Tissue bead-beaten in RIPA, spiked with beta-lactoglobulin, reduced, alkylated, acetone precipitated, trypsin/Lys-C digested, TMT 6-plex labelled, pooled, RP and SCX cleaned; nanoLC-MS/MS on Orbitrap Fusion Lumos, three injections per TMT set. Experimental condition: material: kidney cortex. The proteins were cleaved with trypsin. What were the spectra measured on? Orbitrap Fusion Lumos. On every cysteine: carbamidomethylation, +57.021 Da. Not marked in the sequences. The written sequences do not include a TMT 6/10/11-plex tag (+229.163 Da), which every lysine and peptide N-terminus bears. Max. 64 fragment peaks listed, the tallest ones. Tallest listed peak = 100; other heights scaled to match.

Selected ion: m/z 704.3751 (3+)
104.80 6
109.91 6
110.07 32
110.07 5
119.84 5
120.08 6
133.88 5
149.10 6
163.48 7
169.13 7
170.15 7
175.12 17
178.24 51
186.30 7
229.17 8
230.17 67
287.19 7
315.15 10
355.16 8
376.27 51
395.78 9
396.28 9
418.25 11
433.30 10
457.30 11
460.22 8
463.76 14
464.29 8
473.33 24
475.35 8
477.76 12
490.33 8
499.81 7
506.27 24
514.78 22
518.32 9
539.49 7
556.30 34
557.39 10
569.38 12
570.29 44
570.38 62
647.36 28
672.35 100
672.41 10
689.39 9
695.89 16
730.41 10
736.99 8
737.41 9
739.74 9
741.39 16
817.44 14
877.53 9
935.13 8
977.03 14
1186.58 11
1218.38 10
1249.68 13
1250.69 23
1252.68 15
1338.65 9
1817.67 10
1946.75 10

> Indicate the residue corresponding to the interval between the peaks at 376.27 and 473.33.
Delta = 97.06; match: proline (P) (residue mass 97.05).

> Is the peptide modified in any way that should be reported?
No, none to report.

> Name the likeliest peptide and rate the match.
NIICSHGQWSEPPK (confidence 0.99)

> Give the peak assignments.
376.27,y1
473.33,y2
457.30,b2
570.38,b3
730.41,b4
817.44,b5
477.76,b6++
506.27,b7++
570.29,b8++
110.07,immonium H
230.17,tag ion

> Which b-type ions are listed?
b2, b3, b4, b5, b6, b7 and b8.

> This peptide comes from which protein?
Sushi domain-containing protein (LOC101085428, A0ABI7WAM4), residues 256 to 269.